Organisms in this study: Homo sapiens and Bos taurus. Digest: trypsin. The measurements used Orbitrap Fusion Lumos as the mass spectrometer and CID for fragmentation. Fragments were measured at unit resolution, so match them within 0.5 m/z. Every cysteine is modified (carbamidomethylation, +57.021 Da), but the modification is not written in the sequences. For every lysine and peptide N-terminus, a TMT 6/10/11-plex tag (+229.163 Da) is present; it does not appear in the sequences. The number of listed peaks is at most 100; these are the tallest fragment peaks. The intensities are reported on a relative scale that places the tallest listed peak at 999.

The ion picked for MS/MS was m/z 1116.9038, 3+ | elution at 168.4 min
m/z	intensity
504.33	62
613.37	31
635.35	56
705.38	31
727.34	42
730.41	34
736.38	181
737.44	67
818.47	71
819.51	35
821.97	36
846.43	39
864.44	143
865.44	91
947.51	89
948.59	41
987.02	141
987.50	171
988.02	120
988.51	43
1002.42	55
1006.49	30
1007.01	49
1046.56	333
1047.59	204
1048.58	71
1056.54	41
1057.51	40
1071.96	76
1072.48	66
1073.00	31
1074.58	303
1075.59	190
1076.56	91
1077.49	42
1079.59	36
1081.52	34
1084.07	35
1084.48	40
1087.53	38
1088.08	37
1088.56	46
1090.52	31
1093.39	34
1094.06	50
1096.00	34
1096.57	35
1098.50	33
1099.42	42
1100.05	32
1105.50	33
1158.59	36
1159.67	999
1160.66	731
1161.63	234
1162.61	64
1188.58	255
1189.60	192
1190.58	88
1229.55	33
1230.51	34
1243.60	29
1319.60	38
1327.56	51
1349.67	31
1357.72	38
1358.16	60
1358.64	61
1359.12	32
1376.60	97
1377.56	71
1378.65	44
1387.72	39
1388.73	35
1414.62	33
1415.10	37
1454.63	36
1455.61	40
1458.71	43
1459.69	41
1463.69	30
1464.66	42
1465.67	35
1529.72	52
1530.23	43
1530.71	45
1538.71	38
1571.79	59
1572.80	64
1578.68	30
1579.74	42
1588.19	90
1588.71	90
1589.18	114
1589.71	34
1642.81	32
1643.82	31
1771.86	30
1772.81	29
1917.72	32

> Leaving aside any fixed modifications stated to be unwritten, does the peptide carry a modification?
No, none.

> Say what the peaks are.
504.33 is y4, 635.35 is y5 +M, 736.38 is y6 +T, 864.44 is y7 +Q, 1074.58 is y9 +PI, 1188.58 is y10 +N, 1319.60 is y11 +M, 1376.60 is y12 +G, 1463.69 is y13 +S, 705.38 is b5, 818.47 is b6 +L, 947.51 is b7 +E, 1046.56 is b8 +V, 1159.67 is b9 +I, 1387.72 is b11 +PM, 1458.71 is b12 +A, 1571.79 is b13 +L, 821.97 is b14++ +A, 1771.86 is b15 +E, 987.50 is b17++ +NS, 1357.72 is b24++, 1588.19 is b28++, 846.43 is y7-H2O, 1056.54 is y9-H2O, 737.44 is y6 M+1, 819.51 is b6 M+1, 865.44 is y7 M+1, 948.59 is b7 M+1, 1047.59 is b8 M+1, 1075.59 is y9 M+1, 1160.66 is b9 M+1, 1189.60 is y10 M+1, 1377.56 is y12 M+1, 1388.73 is b11 M+1, 1459.69 is b12 M+1, 1572.80 is b13 M+1, 1772.81 is b15 M+1

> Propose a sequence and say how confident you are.
AFADALEVIPMALAENSGMNPIQTMTEVR
Est. probability: 90%

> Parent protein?
T-complex protein 1 subunit epsilon (CCT5, F1MWD3, Bos taurus), residues 450 to 478.

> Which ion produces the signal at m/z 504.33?
At m/z 504.33: y4, corresponding to the last 4 residues (TEVR), charge 1+.

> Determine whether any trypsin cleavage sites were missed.
Missed sites: 0.

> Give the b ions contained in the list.
b5, b6, b7, b8, b9, b11, b12, b13, b14, b15, b17, b24 and b28.